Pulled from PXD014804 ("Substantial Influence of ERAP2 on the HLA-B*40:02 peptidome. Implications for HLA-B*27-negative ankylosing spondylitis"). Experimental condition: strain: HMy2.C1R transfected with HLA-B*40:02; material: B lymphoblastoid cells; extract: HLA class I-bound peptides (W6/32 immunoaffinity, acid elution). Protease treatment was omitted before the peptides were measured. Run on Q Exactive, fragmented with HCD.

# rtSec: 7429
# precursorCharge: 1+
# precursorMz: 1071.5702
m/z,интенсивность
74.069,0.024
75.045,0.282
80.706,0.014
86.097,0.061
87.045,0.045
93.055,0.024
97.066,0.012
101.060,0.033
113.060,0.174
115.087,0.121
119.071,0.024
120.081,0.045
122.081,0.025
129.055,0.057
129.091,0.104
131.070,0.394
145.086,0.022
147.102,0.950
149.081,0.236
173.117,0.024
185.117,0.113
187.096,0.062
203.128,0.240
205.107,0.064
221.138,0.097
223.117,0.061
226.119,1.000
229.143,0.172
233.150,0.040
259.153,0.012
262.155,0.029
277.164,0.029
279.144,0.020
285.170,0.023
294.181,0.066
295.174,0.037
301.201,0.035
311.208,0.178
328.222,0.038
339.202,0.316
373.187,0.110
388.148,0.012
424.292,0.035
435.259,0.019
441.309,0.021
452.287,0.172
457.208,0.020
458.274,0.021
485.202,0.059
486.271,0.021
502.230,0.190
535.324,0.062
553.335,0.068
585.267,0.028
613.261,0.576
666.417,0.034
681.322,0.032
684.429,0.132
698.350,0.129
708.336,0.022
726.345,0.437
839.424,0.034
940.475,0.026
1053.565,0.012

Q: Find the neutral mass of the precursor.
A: From (m/z − 1.00728) × 1 we get 1070.563 Da.

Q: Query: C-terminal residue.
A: Leucine or isoleucine, i.e. L/I.

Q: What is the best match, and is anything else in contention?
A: (-17.03)-QEFPQILTL
Posterior probability: 0.99

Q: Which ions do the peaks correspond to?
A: y2 at 233.150 | y6 at 684.429 | b3 at 388.148 | b4 at 485.202 | b5 at 613.261 | b6 at 726.345 | b7 at 839.424 | b8 at 940.475 | y3-H2O at 328.222 | y4-H2O at 441.309 | y6-H2O at 666.417 | b6-H2O at 708.336 | a4 at 457.208 | a5 at 585.267 | a6 at 698.350 | p-H2O at 1053.565 | imm(L/I) at 86.097 | imm(F) at 120.081

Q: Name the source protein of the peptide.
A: Endoplasmic reticulum aminopeptidase 1 (ERAP1, Q9NZ08), residues 830 to 838.

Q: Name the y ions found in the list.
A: y2 and y6.

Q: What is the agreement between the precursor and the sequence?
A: Calc. m/z 1071.5721, error -1.8 ppm.

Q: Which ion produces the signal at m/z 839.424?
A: m/z 839.424 = b7; the first 7 residues (QEFPQIL), charge 1+.